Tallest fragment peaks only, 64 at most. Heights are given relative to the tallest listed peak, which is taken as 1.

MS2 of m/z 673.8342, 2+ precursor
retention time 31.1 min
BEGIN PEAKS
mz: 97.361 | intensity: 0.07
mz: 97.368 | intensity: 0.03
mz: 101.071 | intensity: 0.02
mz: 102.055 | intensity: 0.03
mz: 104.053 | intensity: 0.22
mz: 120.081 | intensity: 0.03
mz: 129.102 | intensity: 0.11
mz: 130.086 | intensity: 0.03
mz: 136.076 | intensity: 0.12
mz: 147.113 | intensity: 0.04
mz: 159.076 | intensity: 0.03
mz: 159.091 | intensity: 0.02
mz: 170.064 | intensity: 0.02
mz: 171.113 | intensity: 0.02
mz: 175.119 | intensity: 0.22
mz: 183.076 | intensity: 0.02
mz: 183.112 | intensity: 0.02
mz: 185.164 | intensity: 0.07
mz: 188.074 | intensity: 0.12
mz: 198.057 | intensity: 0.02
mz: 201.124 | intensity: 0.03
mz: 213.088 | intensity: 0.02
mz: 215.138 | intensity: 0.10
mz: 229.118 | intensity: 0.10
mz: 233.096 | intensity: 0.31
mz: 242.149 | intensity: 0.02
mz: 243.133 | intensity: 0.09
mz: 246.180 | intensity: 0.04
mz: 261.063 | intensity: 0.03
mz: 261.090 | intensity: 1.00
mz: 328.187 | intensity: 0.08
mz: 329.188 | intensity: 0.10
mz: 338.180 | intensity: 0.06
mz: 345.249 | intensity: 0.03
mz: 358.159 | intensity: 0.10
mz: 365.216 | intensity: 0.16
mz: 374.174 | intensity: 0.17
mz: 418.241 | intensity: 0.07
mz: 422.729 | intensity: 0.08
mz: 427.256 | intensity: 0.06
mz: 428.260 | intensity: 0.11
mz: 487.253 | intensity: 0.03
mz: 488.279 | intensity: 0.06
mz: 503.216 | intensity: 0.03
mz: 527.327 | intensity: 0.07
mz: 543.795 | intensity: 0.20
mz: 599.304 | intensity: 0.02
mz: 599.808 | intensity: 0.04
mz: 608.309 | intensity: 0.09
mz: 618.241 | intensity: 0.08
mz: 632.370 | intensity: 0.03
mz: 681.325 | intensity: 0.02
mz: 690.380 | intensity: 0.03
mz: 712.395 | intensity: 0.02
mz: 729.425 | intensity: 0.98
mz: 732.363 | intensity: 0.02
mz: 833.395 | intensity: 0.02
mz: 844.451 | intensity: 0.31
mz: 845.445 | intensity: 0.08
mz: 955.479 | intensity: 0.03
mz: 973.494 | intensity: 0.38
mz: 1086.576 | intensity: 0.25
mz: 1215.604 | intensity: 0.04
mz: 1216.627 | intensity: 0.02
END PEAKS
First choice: MEIEDPTIKDR, 99%
Modified residues: none; Calculated mass: 1345.6548 Da; Precursor mass error: -0.7 ppm; Intensity explained: 73%; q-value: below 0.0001; Species: Paracoccus denitrificans; Residues the ladder does not order: T7-I8, K9-D10
Fragment assignments: 102.055: Imm-E; 104.053: Imm-M; 175.119: y1; 213.088: int(DP); 215.138: int(TI); 233.096: a2; 243.133: int(EI); 261.090: b2; 358.159: int(IED); 365.216: y6²⁺; 374.174: b3; 418.241: y3; 422.729: y7²⁺; 487.253: y8²⁺; 503.216: b4; 543.795: y9²⁺; 599.304: y10-H2O²⁺; 608.309: y10²⁺; 618.241: b5; 632.370: y5; 712.395: y6-NH3; 729.425: y6; 844.451: y7; 955.479: y8-H2O; 973.494: y8; 1086.576: y9

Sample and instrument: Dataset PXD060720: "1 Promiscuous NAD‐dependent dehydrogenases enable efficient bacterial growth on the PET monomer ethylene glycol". Origin (species): Paracoccus denitrificans SD1. The sample: material: cells. Proteins were proteolysed with trypsin. Instrument and fragmentation method: Orbitrap Exploris 480, HCD.